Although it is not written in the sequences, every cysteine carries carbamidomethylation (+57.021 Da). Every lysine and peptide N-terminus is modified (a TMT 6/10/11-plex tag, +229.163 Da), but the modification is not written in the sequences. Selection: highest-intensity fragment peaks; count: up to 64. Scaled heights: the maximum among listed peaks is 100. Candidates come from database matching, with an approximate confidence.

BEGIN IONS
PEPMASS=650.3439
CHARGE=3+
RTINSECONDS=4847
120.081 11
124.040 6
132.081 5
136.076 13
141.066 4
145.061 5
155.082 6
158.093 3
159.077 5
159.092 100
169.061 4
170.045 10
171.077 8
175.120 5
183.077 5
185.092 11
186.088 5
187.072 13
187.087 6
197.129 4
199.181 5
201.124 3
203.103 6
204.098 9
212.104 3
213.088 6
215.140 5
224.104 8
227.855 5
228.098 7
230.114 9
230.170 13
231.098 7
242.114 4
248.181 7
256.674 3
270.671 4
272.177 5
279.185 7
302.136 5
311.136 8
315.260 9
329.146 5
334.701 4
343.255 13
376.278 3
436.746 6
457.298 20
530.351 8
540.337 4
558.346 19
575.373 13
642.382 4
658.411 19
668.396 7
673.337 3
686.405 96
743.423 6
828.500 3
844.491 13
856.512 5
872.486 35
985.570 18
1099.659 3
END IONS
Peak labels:
W immonium	159.092
b4	686.405
b5	872.486
b2	457.298
b3	558.346
a4	658.411
b6	985.570
b1	343.255
a5	844.491
intact tag	230.170
y2-NH3	187.072
internal TT-H2O	185.092
y2	204.098
a1	315.260
internal TQ	230.114
a3	530.351
b4-H2O	668.396
internal TE	231.098
internal TE-H2O	213.088
internal TT	203.103
internal GT	159.077
y2-H2O	186.088
internal SG	145.061
internal LT	215.140
internal TEA	302.136
internal GT-H2O	141.066
b3-H2O	540.337
internal LT-H2O	197.129
internal TQ-H2O	212.104
Suggested sequence: INTQWLLTSGTTEANA
Confidence in the match: fairly high
Molecular formula: C82[13C]4H138N21[15N]O29 | Theoretical neutral mass: 1948.0105 Da | Precursor error: -0.3 ppm | Intensity explained: 70% | Bonds covered: 7 of 15 | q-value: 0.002 | Source protein: Streptavidin (P22629) | Protein positions: 128-143 | Taxon: Streptomyces avidinii | Peptide ends: one end was not made by the enzyme | Residues whose order the peaks leave open: L7-A14, N15-A16

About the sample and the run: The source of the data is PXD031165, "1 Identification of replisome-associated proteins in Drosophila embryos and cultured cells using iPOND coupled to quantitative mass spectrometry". The sample material stems from Drosophila melanogaster. The sample: extract: iPOND streptavidin pull-down of EdU-labelled nascent chromatin; multiplexed conditions: EdU pulse and thymidine chase replicates. Cleaved with trypsin. How were the ions fragmented? By HCD.